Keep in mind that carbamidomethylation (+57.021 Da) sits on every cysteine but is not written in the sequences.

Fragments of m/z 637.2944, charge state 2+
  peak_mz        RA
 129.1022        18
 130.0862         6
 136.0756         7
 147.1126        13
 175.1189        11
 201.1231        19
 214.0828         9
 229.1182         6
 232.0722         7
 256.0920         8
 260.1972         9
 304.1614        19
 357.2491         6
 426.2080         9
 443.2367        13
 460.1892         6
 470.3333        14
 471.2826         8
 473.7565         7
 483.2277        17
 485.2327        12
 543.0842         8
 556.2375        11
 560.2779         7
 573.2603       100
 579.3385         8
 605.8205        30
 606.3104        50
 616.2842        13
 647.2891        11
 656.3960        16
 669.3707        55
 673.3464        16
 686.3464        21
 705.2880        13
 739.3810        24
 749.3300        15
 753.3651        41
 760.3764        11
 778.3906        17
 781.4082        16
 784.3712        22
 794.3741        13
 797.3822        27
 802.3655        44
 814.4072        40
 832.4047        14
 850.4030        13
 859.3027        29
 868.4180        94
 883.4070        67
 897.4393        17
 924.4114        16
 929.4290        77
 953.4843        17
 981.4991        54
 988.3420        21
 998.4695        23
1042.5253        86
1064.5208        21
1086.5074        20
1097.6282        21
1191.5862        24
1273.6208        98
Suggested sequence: ACLDQLPGDER, probability 99%
Molecular formula: C51H84N16O20S
Error: -2.0 ppm
Intensity explained: 26%
Bonds covered: 7 of 10
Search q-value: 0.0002
Species: Chlamydomonas reinhardtii
Measured neutral mass: 1272.574 Da
What each peak is: 175.1189 -> y1, 232.0722 -> b2, 304.1614 -> y2, 460.1892 -> b4, 556.2375 -> y5-NH3, 573.2603 -> y5, 686.3464 -> y6, 797.3822 -> y7-NH3, 814.4072 -> y7, 929.4290 -> y8, 1042.5253 -> y9

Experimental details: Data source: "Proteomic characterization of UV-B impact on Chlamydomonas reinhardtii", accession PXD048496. The sample originates from Chlamydomonas reinhardtii. Conditions of this sample: material: cells, membrane-enriched pellet; treatment: UV-B; time: 16 h; medium: High Salt Medium. Cleavage enzyme: trypsin. Mass spectrometer: Q Exactive HF.